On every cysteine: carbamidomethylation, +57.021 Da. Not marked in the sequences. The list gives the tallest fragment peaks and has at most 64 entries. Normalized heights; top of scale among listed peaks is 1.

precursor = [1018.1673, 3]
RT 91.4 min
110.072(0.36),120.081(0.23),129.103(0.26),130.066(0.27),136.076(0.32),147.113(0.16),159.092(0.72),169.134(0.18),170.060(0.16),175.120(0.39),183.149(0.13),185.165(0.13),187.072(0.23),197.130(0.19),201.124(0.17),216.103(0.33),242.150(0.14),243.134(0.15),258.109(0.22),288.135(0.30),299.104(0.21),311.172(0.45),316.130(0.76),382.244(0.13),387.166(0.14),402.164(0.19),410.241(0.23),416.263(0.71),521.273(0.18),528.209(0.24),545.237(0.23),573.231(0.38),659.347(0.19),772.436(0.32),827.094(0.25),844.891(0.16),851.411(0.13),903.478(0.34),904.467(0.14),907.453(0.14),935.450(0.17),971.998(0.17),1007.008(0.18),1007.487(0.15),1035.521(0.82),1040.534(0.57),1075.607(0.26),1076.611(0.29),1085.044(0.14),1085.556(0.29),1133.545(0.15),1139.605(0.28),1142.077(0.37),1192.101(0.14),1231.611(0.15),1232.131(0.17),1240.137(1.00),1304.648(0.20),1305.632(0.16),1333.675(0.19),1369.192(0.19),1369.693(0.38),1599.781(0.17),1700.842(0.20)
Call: WEAGEPVNVGAQLTTETEVHMLQDGIAR selected as M+1
P(correct): 0.90
Modifications: none | Elemental formula: C131H207N37O45S | Matched intensity: 64% | Source protein: Ribosomal oxygenase 1 (RIOX1, Q9H6W3) | Residues: 530-557 | Taxon: Homo sapiens | Observed mass: 3051.480 Da (M+1 peak)
Fragment assignments:
mz,ion
110.072,Imm-H
159.092,Imm-W
169.134,int PV-CO
175.120,y1
187.072,int GE
197.130,int PV
242.150,int QL
258.109,int EAG
288.135,a2
311.172,int PVN
316.130,b2
387.166,b3
410.241,int PVNV
416.263,y4
545.237,a5
573.231,b5
659.347,y6
772.436,y7
903.478,y8
907.453,y16++
1007.008,y18++
1035.521,y19++
1040.534,y9
1085.044,y20++
1139.605,y10
1142.077,y21++
1231.611,y23-NH3++
1240.137,y23++
1304.648,y24++
1369.693,y12
1599.781,y14
1700.842,y15

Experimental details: The sample under study is from Homo sapiens. The sample: material: bladder tissue; method: LC-MS/MS, Q Exactive HF. Proteolysis was carried out with trypsin. Fragmentation technique: HCD.